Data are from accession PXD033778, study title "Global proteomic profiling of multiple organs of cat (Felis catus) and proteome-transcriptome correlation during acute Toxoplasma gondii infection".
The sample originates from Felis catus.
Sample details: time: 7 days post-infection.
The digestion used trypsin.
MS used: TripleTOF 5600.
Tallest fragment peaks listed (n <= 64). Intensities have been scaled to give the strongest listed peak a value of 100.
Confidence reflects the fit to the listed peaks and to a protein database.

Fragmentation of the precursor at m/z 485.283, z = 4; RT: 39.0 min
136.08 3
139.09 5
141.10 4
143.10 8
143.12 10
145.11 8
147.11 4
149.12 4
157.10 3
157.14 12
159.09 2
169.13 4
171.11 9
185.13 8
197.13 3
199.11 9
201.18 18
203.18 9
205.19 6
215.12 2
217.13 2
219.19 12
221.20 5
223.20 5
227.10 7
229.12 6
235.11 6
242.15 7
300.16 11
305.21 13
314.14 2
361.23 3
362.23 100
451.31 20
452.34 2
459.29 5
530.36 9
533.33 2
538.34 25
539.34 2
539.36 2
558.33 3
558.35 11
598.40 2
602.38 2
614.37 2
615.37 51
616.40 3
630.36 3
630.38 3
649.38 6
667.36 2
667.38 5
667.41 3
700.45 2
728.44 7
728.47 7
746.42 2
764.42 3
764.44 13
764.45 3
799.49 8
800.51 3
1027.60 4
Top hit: (+304.21)-GPVGLAIDFPESK(+304.21) (near certain, 99%)
Modified residues: an iTRAQ 8-plex tag on the N-terminus and an iTRAQ 8-plex tag on K13
Formula: C75[13C]14H144N20[15N]2O25
Matched intensity: 49%
Cleavages seen: 10 of 12
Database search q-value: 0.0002
Protein match: EGF-like domain-containing protein (LRP1, A0ABI7YCZ1)
Protein positions: 1743-1755
Protein's organism: Felis catus
Observed mass: 1937.103 Da
Residues the ladder does not order: L5-A6, I7-D8
Assignments: 362.23 b1 | 451.31 y1 | 459.29 b2 | 530.36 a3 | 538.34 y2 | 558.35 b3 | 615.37 b4 | 649.38 y3-H2O | 667.38 y3 | 746.42 y4-H2O | 764.44 y4 | 799.49 b6 | 1027.60 b8